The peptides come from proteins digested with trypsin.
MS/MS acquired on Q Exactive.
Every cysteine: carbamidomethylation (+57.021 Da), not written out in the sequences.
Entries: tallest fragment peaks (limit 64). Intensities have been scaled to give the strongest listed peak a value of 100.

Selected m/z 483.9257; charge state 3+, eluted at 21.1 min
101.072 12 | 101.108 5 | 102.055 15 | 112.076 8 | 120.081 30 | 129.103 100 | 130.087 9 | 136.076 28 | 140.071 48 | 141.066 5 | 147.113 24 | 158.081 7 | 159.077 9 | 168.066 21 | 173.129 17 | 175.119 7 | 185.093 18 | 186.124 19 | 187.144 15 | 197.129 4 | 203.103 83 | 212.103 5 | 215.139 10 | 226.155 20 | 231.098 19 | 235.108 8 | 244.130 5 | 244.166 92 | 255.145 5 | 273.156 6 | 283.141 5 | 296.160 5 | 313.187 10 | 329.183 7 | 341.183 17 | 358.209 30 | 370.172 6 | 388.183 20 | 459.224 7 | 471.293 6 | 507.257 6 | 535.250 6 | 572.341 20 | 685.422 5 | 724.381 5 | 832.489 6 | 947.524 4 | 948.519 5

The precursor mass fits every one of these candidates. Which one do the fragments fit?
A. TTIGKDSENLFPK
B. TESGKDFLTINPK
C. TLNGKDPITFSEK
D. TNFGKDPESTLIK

Answer: B
Matches among the b and y ions: 3 for A, 9 for B, 4 for C and 2 for D.

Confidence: 99%
Peaks accounted for: imm(K) 101.108, imm(E) 102.055, imm(F) 120.081, y1-18 129.103, y1-17 130.087, y1 147.113, GK internal 186.124, LT-28 internal 187.144, LT-18 internal 197.129, a2 203.103, NP internal 212.103, LT internal 215.139, y2-18 226.155, b2 231.098, KD internal 244.130, y2 244.166, SGK-18 internal 255.145, SGK internal 273.156, TIN internal 329.183, y3-17 341.183, y3 358.209, SGKD internal 388.183, y4 471.293, y5 572.341, y6 685.422, y7 832.489, y8 947.524, y8 13C 948.519